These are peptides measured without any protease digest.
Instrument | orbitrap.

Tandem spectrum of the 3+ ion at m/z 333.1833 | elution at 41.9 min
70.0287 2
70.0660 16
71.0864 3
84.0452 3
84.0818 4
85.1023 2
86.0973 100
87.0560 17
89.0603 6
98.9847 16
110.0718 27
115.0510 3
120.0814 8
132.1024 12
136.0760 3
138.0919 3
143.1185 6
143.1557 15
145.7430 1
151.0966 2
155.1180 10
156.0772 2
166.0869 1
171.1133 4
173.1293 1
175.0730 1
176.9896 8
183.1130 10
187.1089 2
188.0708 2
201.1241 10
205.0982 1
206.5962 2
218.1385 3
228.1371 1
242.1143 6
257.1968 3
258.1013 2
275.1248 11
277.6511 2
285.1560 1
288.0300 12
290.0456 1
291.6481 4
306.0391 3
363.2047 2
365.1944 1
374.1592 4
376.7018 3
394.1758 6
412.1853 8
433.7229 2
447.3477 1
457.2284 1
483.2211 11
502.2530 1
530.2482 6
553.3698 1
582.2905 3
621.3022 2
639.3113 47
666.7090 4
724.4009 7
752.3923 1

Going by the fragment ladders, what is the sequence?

Precursor at m/z 333.1833 and 3+, hence neutral mass 996.528 Da.

Take a proton (1.007) as the start and read the b series from the N-terminus:
b2 275.1248: +274.1175 = maybe H + H
b3 412.1853: +137.0605 = H
b4 483.2211: +71.0358 = A
b5 582.2905: +99.0694 = V
b6 639.3113: +57.0208 = G
b7 752.3923: +113.0810 = L/I
Last b ion to MH+ minus water: 227.13 = a gap, perhaps A + R, or L/I + N, or Q + V

Together the steps give [gap 274.1175]HAVGL[gap 227.13], with each open stretch written as its mass. Each L may be isoleucine.

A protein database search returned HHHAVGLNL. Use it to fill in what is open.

The gap of 274.1175 is HH, calculated 274.118.
The gap of 227.13 is NL, calculated 227.127.
Calculated mass 996.525 Da; observed 996.528 Da.

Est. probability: 0.99
Fragment annotation:
132.1024 y1
275.1248 b2
412.1853 b3
206.5962 b3 2+
483.2211 b4
242.1143 b4 2+
582.2905 b5
291.6481 b5 2+
639.3113 b6
752.3923 b7
376.7018 b7 2+
433.7229 b8 2+
394.1758 b3-H2O
621.3022 b6-H2O
724.4009 a7
143.1185 internal-AV-CO
171.1133 internal-AV
285.1560 internal-GLN
365.1944 internal-HAVG
86.0973 imm(L/I)
87.0560 imm(N)
110.0718 imm(H)